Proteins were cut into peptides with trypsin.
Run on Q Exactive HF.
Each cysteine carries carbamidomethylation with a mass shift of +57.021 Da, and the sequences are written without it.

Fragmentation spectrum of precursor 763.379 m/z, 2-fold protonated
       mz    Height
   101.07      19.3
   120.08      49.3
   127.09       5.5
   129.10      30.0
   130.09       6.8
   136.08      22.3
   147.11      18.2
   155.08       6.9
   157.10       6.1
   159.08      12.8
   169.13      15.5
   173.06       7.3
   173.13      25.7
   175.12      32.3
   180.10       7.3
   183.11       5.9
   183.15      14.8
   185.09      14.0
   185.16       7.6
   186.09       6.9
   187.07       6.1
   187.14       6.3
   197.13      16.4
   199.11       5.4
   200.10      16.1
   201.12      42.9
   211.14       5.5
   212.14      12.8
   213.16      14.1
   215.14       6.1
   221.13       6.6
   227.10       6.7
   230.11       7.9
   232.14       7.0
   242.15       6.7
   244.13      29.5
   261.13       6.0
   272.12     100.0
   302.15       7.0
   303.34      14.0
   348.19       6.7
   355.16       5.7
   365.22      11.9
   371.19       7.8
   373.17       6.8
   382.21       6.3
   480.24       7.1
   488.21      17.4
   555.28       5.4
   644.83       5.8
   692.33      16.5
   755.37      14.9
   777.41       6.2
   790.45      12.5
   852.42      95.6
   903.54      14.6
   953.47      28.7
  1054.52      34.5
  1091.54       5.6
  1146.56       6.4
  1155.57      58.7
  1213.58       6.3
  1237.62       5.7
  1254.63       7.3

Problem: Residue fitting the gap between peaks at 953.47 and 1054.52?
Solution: The observed gap, 101.05, agrees with the residue mass of threonine (T), 101.05.

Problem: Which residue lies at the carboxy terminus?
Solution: The residue is lysine (K).

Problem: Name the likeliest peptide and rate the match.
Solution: DGVVTTTPGFADAFK
Certainty: very strong

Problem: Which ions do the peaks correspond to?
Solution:
272.12	b3
852.42	y8
1155.57	y11
120.08	immonium F
201.12	int VT
1054.52	y10
129.10	y1-H2O
244.13	a3
953.47	y9
173.13	int VT-CO
147.11	y1
488.21	int PGFAD
755.37	y7
159.08	int AD-CO
365.22	y3
371.19	b4
173.06	b2
1254.63	y12
480.24	y4
302.15	int PGF
155.08	int PG
130.09	y1-NH3
348.19	y3-NH3
157.10	int GV
187.07	int AD
183.11	int VT-H2O
127.09	int PG-CO
199.11	int TP
555.28	b6-H2O

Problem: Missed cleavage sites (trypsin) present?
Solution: No site was missed.

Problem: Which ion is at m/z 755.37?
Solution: m/z 755.37 is y7: the last 7 residues (GFADAFK), charge 1+.

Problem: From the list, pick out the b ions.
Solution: b2, b3 and b4.